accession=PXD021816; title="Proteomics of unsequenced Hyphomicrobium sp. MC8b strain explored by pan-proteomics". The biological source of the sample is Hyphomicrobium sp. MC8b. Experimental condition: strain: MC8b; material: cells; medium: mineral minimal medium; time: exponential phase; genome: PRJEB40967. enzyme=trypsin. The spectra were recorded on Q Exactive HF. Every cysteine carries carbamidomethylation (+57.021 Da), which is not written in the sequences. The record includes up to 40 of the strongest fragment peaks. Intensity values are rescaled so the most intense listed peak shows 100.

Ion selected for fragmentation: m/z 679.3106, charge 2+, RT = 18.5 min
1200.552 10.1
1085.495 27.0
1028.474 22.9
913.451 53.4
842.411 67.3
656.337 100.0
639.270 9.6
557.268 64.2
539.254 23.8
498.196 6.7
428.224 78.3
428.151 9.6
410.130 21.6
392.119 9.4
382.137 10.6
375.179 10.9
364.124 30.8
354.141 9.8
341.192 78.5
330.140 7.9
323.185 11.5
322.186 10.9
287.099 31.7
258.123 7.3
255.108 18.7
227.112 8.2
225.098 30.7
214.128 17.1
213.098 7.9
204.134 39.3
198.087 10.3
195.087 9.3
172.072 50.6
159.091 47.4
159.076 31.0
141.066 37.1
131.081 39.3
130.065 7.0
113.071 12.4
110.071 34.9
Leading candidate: GTNGDAWVESHGK
Confidence: high, 99%
Lower-ranked matches: none in contention
Modifications: none; Chemical formula: C57H84N18O21; Precursor error: +0.6 ppm; Intensity explained: 82%; Protein match: Chaperone protein DnaK (dnaK, N0BI52)
Annotated peaks:
204.134 → y2
341.192 → y3
428.224 → y4
557.268 → y5
656.337 → y6
842.411 → y7
913.451 → y8
1028.474 → y9
1085.495 → y10
159.076 → b2
330.140 → b4
539.254 → y5-H2O
141.066 → b2-H2O
255.108 → b3-H2O
498.196 → b6-H2O
131.081 → a2
172.072 → int. NG
195.087 → int. HG
225.098 → int. SH
258.123 → int. AW
287.099 → int. NGD
354.141 → int. ESH
110.071 → immonium H
159.091 → immonium W